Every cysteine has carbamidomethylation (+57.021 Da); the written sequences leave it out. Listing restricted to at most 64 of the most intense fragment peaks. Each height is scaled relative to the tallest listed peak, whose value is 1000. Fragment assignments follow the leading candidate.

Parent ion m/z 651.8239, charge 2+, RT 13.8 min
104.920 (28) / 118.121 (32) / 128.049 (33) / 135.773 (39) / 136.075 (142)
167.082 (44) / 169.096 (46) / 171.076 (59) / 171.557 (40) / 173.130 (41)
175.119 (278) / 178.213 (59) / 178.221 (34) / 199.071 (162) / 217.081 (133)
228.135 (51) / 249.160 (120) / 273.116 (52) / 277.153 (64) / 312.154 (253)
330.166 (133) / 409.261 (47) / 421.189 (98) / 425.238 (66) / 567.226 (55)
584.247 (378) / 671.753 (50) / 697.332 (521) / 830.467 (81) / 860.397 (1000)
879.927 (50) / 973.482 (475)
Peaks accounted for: 175.12 y1, 421.19 y3, 584.25 y4, 697.33 y5, 860.40 y6, 973.48 y7, 217.08 b2, 330.17 b3, 273.12 y2-NH3, 567.23 y4-NH3, 199.07 b2-H2O, 312.15 b3-H2O, 425.24 b4-H2O, 249.16 LY-CO internal, 277.15 LY internal, 136.08 Y immonium
Hits:
* ESLLYLYMDR (confidence 0.99)
Mods: none
Chemical formula: C59H91N13O18S
Precursor mass error: +0.5 ppm
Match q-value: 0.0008
Residues whose order the peaks leave open: E1-S2, M8-D9

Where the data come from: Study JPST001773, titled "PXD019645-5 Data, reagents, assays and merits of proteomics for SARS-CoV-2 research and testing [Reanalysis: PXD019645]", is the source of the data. Digestion of the proteins employed trypsin. MS used: Orbitrap Fusion Lumos.